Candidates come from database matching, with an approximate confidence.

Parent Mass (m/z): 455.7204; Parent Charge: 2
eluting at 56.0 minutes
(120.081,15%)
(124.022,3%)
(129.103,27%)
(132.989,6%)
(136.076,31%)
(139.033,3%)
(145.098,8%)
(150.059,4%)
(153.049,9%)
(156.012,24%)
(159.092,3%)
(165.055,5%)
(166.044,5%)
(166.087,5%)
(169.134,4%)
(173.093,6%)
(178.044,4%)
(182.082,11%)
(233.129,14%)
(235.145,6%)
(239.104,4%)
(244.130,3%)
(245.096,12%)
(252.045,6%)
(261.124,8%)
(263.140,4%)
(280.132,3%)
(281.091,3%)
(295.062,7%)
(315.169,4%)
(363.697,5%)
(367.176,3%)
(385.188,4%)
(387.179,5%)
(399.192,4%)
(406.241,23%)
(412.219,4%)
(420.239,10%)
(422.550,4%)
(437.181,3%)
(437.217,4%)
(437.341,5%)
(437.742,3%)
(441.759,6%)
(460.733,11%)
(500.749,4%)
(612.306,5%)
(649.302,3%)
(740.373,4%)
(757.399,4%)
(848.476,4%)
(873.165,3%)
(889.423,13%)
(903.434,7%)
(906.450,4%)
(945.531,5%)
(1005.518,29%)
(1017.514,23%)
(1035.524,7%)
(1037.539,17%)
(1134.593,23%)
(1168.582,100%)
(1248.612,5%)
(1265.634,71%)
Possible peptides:
  TAAAPM[+15.9949]IGY | 0.90
Modified residues: oxidation on M6
Molecular formula: C40H63N9O13S
Theoretical neutral mass: 909.4266 Da
Explained intensity: 11%
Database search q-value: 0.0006
Protein match: Probable ATP-dependent RNA helicase DDX5 (DDX5, P17844)
Protein's organism: Homo sapiens
Precursor neutral mass: 909.426 Da
Order taken from the database: T1-A2, M6-I7
Annotated peaks: Imm-Y = 136.08, a2+ = 145.10, b2+ = 173.09, y1+ = 182.08, y2+ = 239.10, b3+ = 244.13, b4+ = 315.17, b5+ = 412.22

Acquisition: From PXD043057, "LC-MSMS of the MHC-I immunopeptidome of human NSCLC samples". Sample from Homo sapiens. The sample: material: lung tumor tissue; clinical group: non-small cell lung carcinoma; extract: MHC class I immunoprecipitation (W6/32), eluted peptides. These are peptides measured without any protease digest. Spectra were acquired on orbitrap.